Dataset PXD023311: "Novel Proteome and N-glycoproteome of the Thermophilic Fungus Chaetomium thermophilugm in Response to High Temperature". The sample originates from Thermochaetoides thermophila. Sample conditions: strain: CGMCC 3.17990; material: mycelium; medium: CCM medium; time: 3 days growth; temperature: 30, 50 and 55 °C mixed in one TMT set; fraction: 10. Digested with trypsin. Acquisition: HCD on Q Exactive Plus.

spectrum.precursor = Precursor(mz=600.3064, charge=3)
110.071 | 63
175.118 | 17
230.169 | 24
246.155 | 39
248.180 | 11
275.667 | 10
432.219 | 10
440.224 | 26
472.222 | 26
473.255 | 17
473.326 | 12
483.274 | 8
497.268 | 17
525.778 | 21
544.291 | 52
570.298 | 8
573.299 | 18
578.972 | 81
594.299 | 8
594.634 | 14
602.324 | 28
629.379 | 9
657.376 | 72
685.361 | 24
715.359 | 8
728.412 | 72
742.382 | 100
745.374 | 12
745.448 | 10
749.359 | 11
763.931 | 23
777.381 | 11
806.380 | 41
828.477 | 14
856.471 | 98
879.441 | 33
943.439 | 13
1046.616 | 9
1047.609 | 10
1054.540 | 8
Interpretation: [TMT6plex]-NEAIAQHGM[Oxidation]GLGEAR - confident
Chemical formula: C71[13C]4H124N23[15N]O25S
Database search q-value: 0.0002
From protein: Uncharacterized protein (CTHT_0047130, G0S9T7)
Measured neutral mass: 1797.897 Da
Marked peaks:
742.38  y8-CH4SO
856.47  b6
578.97  p-CH4SO+++
657.38  b4
728.41  b5
110.07  imm. H
544.29  b3
806.38  y8
246.16  y2
879.44  y9-CH4SO
602.32  y6
440.22  y9-CH4SO++
472.22  y9++
230.17  cleaved tag
685.36  y7-CH4SO
525.78  b8++
473.26  b2
497.27  b7++
175.12  y1
594.63  p-NH3+++
828.48  a6
943.44  y9
749.36  y7
777.38  b13++
432.22  y4
629.38  a4
594.30  p-H2O+++